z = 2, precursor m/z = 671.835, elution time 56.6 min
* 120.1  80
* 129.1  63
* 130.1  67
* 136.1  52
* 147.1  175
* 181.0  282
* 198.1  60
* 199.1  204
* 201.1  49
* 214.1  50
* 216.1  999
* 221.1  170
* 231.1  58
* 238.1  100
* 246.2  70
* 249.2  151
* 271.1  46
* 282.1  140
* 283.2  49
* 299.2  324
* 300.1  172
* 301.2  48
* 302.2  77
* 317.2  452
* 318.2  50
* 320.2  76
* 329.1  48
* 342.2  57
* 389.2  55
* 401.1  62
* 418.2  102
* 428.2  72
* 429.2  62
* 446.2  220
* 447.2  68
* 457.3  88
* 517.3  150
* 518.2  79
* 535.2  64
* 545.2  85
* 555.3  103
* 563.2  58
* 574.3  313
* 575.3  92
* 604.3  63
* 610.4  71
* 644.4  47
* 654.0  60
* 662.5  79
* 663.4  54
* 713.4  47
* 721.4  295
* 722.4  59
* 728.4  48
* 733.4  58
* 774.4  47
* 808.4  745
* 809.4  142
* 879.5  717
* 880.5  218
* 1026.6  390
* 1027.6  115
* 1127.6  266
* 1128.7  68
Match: SQTFASFGAEAVK 0.99
Theoretical neutral mass: 1341.6565 Da
Intensity explained: 68%
Bond coverage: 8 of 12
Protein match: TonB-dependent receptor (N4G62_03920, A0ABU5LMK3)
Location: 567-579
Precursor neutral mass: 1341.655 Da
Peak assignments: 147.1 [y1+] | 246.2 [y2+] | 574.3 [y6+] | 721.4 [y7+] | 808.4 [y8+] | 879.5 [y9+] | 1026.6 [y10+] | 1127.6 [y11+] | 216.1 [b2+] | 535.2 [b5+] | 129.1 [y1-H2O+] | 130.1 [y1-NH3+] | 428.2 [y4-H2O+] | 555.3 [y11-H2O++] | 198.1 [b2-H2O+] | 199.1 [b2-NH3+] | 604.3 [b6-H2O+] | 299.2 [b3-H2O+ or y3-H2O+] | 317.2 [b3+ or y3+] | 446.2 [b4-H2O+ or y4+] | 517.3 [b5-H2O+ or y5+] | 120.1 [immonium F] | 575.3 [y6+ isotope] | 722.4 [y7+ isotope] | 880.5 [y9+ isotope] | 1027.6 [y10+ isotope] | 1128.7 [y11+ isotope]

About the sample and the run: Organisms in this study: Rhizobium sp. Leaf68 and Sphingomonas sp. Leaf257. Enzyme used for proteolysis: trypsin. The measurements used Orbitrap Fusion as the mass spectrometer and HCD for fragmentation. Fragments were measured at unit resolution, so match them within 0.5 m/z.